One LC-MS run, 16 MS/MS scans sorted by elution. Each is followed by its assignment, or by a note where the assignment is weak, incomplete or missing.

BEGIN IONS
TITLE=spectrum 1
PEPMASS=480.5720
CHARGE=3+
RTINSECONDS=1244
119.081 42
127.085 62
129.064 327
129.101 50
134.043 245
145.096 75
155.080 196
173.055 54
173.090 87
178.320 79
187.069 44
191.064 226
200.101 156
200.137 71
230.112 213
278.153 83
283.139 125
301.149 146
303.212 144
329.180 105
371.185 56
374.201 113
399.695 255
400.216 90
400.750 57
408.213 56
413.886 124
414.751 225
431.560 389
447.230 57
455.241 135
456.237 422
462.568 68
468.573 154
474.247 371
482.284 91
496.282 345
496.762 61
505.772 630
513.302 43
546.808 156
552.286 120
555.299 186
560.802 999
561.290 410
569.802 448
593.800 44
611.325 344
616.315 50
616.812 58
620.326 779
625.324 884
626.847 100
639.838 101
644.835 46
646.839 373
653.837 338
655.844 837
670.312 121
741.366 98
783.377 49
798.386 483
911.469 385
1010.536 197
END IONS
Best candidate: RRPPHALYEEGD - likely
Interpreted peaks: b(9)^2 at 560.802, b(10)^2 at 625.324, b(8)^2 at 496.282, b(11)^2 at 653.837, y(1) at 134.043, y(2) at 191.064, b(7)^2 at 414.751, b(9)-17^2 at 552.286, b(10)-17^2 at 616.812, y(2)-18 at 173.055, b(10)-18^2 at 616.315, b(11)-18^2 at 644.835
Probably co-isolated: GAATQVLGADHDRK (3+), giving b(2) at 129.064, b(3) at 200.101, b(4) at 301.149, y(2) at 303.212, y(4) at 555.299, y(6) at 741.366, y(7) at 798.386, y(8) at 911.469, y(9) at 1010.536

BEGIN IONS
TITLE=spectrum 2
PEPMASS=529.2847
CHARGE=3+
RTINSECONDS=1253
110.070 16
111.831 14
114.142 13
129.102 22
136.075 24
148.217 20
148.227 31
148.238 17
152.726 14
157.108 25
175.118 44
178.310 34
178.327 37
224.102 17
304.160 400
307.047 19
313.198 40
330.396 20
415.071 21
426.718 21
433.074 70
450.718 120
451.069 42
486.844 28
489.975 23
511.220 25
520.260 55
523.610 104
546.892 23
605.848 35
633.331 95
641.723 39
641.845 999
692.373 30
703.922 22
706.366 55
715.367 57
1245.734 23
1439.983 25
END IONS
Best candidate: RQLARPGSSTLDER - probable
Share of listed intensity explained: 63%
Interpreted peaks: b(12)^2 at 641.845, y(2) at 304.160, p-17^3 at 523.610, y(13)^2 at 715.367, b(13)^2 at 706.366, y(1) at 175.118, b(5)^2 at 313.198, y(1)-18 at 157.108

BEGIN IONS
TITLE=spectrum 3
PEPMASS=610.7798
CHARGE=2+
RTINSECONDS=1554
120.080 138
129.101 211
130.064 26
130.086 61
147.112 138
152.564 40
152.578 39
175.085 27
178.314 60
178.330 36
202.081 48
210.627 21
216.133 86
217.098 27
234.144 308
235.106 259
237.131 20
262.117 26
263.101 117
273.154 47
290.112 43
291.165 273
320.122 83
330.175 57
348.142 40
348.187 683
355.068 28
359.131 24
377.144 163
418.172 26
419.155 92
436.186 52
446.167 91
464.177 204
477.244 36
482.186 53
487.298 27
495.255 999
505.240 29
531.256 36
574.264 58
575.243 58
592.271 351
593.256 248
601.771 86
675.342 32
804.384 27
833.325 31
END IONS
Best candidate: none found

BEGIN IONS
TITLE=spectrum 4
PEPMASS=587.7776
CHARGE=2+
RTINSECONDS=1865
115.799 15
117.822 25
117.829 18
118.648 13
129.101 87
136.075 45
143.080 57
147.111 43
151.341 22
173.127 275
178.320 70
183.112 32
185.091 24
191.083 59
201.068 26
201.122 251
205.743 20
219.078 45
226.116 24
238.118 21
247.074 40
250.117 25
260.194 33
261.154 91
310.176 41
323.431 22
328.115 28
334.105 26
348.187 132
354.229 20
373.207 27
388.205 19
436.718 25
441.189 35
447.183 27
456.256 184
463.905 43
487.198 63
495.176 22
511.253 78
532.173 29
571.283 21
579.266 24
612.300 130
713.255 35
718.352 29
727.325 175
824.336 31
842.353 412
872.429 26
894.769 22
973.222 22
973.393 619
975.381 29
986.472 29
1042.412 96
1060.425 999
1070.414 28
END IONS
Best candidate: no confident match

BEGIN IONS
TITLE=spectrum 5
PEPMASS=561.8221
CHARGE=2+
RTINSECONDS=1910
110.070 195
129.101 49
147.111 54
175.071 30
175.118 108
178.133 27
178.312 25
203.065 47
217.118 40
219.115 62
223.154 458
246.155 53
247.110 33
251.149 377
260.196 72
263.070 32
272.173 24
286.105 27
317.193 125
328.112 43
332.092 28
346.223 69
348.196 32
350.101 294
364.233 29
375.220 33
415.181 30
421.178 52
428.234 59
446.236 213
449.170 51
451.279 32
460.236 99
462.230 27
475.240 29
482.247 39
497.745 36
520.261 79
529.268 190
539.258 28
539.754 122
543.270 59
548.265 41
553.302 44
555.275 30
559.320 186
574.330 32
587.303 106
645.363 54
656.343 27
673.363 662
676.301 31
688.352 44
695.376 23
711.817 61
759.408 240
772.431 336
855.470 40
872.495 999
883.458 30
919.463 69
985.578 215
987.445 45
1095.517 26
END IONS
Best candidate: HILNAQASIR - probable
Share of listed intensity explained: 43%
Source protein: BY PROTMAP: gi|472583810|gb|EMS21434.1| zinc finger, C2H2-type protein [Rhodosporidium toruloides NP11] gi|647402227|emb|CDR48509.1| RHTO0S18e01618g1_1 [Rhodosporidium toruloides] (FGENESH: predicted gene_4.69, A0A0K3CCX6)
Interpreted peaks: y(8) at 872.495, a(2) at 223.154, b(2) at 251.149, y(7) at 759.408, y(9) at 985.578, H immonium at 110.070, y(1) at 175.118, b(3)-18 at 346.223, y(8)-17^2 at 428.234, y(6) at 645.363, p-17^2 at 553.302, y(8)-17 at 855.470, y(5) at 574.330, b(3) at 364.233
Probably co-isolated: SDM[+15.9949]VNLEAAR (2+), giving b(2) at 203.065, y(2) at 246.155, y(3) at 317.193, b(3) at 350.101, y(4) at 446.236, b(4) at 449.170, y(5) at 559.320, y(6) at 673.363, y(7) at 772.431, y(8) at 919.463

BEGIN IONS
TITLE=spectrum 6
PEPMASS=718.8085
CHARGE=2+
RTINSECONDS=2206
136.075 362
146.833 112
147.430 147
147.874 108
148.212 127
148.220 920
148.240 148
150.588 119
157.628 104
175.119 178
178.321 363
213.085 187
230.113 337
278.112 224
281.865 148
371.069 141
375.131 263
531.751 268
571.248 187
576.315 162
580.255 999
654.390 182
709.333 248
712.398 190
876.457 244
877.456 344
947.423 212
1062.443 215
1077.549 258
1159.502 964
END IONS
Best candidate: YNPDGTVEC[+125.0477]TGR - probable
Share of listed intensity explained: 40%
Interpreted peaks: y(10)^2 at 580.255, y(10) at 1159.502, Y immonium at 136.075, b(2) at 278.112, y(9) at 1062.443, y(8) at 947.423, y(10)-18^2 at 571.248, y(1) at 175.119

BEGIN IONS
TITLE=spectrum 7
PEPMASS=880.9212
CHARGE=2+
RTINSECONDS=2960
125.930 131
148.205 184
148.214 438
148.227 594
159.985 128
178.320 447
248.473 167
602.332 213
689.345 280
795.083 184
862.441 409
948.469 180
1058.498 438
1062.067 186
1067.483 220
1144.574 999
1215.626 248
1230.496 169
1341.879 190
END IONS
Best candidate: GWSTNAPVASTPAMGGTR - possible
Interpreted peaks: y(12) at 1144.574, y(7) at 689.345, y(13) at 1215.626, y(10) at 948.469

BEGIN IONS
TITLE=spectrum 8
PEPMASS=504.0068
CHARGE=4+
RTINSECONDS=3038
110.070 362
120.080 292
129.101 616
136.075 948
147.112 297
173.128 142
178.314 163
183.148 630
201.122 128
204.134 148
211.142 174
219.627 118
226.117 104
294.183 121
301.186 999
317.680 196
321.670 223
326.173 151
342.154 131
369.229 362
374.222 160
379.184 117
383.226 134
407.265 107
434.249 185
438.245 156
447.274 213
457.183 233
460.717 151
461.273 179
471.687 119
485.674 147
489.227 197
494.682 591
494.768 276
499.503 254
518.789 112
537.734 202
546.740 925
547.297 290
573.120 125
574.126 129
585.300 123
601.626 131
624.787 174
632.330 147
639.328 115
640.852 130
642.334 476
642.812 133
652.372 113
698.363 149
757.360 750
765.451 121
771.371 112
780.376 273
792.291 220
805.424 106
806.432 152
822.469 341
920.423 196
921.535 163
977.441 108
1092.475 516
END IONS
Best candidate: unknown

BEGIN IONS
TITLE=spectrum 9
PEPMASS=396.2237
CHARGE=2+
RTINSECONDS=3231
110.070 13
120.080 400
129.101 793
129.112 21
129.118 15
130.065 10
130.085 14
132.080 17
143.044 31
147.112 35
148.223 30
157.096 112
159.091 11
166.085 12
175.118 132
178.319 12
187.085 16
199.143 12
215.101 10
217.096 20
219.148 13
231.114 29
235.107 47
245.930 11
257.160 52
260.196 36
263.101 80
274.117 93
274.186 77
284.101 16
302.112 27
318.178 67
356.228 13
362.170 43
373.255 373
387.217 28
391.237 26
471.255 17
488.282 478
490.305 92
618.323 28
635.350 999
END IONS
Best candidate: GVFDVVR - probable
Share of listed intensity explained: 87%
Interpreted peaks: y(5) at 635.350, a(2) at 129.101, y(4) at 488.282, F immonium at 120.080, y(3) at 373.255, y(1) at 175.118, b(2) at 157.096, internal FD at 263.101, y(2) at 274.186, y(5)^2 at 318.178, y(2)-17 at 257.160, internal FD-28 at 235.107, internal VFD at 362.170, y(5)-17 at 618.323, p-18^2 at 387.217, R immonium at 129.112, y(4)-17 at 471.255, y(3)-17 at 356.228, internal VV at 199.143, internal DV at 215.101

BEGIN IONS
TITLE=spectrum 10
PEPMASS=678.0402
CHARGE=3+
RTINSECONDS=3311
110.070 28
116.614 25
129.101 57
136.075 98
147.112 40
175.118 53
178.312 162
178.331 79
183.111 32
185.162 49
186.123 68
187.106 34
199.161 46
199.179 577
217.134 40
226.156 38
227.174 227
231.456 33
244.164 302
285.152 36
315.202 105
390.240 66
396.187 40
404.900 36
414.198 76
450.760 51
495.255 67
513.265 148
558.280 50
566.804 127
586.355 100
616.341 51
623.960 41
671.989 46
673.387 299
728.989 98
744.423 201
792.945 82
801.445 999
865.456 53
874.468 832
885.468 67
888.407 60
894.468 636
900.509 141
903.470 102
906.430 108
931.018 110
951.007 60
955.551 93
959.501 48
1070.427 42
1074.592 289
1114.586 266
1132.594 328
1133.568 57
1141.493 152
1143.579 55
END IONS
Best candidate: SGKALNALETFVEASKAAPK - likely
Interpreted peaks: y(8) at 801.445, b(11) at 1132.594, y(2) at 244.164, b(11)-18 at 1114.586, y(9) at 900.509, b(11)^2 at 566.804, y(3) at 315.202, y(1)-18 at 129.101, b(12)^2 at 616.341, y(9)^2 at 450.760, b(11)-17^2 at 558.280, y(1) at 147.112, y(2)-18 at 226.156

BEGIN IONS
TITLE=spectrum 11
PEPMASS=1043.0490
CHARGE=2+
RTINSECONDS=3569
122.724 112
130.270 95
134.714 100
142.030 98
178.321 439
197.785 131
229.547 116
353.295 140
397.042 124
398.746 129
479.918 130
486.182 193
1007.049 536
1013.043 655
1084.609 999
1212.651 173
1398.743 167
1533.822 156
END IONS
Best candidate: VASASSALDAQPGNVSLAATVR - possible
Interpreted peaks: y(11) at 1084.609, y(12) at 1212.651, y(14) at 1398.743

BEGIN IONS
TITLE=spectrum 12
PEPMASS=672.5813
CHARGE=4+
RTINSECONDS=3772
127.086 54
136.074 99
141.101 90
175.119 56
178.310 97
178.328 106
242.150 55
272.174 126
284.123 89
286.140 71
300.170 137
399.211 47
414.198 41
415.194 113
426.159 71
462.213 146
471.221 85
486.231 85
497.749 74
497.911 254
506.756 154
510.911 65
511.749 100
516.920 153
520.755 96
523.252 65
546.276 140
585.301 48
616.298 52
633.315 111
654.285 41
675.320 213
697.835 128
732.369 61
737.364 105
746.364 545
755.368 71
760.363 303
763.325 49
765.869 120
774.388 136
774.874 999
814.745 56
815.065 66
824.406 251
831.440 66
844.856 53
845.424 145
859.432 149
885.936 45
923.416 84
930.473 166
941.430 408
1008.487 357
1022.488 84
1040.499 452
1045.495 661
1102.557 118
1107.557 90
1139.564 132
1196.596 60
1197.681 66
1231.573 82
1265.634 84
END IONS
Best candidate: none found

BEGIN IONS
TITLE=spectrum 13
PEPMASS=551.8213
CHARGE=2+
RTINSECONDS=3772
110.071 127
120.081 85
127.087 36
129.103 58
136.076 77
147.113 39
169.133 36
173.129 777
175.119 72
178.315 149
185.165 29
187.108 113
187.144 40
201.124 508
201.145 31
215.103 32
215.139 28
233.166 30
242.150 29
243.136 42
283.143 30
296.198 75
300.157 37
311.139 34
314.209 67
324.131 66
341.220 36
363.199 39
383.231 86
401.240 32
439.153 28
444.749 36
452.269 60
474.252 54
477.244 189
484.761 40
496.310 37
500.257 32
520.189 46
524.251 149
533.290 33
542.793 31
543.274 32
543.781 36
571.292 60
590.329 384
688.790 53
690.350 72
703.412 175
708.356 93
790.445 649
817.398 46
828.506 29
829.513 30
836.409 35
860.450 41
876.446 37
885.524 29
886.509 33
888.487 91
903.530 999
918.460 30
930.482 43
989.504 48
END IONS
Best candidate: not identified

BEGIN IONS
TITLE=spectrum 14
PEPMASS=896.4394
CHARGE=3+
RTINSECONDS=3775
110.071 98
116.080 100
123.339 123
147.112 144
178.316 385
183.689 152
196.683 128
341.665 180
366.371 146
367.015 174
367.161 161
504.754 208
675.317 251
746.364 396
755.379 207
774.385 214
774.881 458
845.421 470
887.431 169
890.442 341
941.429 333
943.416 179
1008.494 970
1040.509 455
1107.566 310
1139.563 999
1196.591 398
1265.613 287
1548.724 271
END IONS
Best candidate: not identified

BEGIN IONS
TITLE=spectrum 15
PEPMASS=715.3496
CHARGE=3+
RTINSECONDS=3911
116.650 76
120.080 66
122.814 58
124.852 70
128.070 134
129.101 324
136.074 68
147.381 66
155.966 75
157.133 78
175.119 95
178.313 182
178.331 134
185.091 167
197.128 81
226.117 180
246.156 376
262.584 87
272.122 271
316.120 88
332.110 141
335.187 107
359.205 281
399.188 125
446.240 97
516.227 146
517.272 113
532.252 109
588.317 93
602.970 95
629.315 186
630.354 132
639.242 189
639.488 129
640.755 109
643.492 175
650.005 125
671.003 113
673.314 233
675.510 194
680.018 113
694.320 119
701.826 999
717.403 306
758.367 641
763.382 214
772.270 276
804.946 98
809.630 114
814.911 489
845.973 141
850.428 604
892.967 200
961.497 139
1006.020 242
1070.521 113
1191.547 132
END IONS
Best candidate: unidentified

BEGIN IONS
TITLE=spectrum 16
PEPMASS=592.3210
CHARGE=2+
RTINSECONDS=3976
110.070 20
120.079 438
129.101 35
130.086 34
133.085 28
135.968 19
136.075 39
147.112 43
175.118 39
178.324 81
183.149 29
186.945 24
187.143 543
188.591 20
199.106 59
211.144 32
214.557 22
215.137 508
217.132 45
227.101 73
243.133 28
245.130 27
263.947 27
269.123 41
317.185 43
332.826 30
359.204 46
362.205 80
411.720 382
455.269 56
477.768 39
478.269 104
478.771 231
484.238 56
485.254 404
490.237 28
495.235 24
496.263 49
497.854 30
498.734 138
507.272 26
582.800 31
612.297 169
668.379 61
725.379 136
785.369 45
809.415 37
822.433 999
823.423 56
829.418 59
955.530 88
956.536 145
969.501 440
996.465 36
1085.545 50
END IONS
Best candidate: TLFPLGAYSSK - probable
Share of listed intensity explained: 70%
Interpreted peaks: y(8) at 822.433, a(2) at 187.143, b(2) at 215.137, y(9) at 969.501, F immonium at 120.079, y(9)^2 at 485.254, y(8)^2 at 411.720, y(6) at 612.297, y(7) at 725.379, b(3) at 362.205, y(4) at 484.238, internal FP-28 at 217.132, y(1) at 147.112, Y immonium at 136.075, y(1)-18 at 129.101, y(1)-17 at 130.086, internal PL at 211.144, internal PL-28 at 183.149, internal FP at 245.130

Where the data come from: Species in the dataset: Yarrowia lipolytica and Rhodotorula toruloides. Sample details: strain: IFO0880; material: cells; method: label-free data-dependent acquisition, Orbitrap Fusion Lumos. Digestion of the proteins employed trypsin. Fragmentation mode: HCD.